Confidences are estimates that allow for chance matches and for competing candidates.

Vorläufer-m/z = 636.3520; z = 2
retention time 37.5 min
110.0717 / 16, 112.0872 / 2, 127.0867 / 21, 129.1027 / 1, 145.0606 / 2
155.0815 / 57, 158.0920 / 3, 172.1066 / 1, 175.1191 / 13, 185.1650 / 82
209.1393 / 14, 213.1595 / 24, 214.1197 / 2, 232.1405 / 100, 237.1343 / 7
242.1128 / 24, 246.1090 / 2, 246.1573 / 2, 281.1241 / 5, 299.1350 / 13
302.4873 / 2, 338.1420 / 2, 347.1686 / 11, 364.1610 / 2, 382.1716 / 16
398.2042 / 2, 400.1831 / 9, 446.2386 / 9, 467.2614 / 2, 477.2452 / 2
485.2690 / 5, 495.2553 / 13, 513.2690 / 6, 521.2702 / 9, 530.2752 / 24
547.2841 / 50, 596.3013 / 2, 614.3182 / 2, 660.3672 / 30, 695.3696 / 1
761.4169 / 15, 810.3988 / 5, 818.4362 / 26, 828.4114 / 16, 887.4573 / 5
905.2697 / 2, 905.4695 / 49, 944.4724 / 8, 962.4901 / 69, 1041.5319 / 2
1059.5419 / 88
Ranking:
- IVPGSGTITVN(+0.98)GR (80%)
- LVPGSGTITVN(+0.98)GR (20%)
Measured neutral mass: 1270.689 Da
Assigned peaks (first sequence): y2 232.1405, y11 1059.5419, a2 185.1650, y10 962.4901, internal PG 155.0815, y5 547.2841, y9 905.4695, y6 660.3672, y8 818.4362, y11^2 530.2752, b2 213.1595, internal PGS 242.1128, internal PG-CO 127.0867, y7 761.4169, y1 175.1191, internal PGSG 299.1350, y3 347.1686, internal PGSGT 400.1831, y4 446.2386, y11-H2O^2 521.2702, y10-H2O 944.4724, internal PGSGTI 513.2690, y9-H2O 887.4573, y1-NH3 158.0920, y11-H2O 1041.5319, internal SGT 246.1090, internal GS 145.0606, R-NH3 immonium 112.0872

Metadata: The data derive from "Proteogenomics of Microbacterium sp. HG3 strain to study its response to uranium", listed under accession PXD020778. Origin (species): Microbacterium sp. Recorded for this sample: strain: HG3. Proteins were digested with trypsin. The spectra were recorded on Q Exactive HF.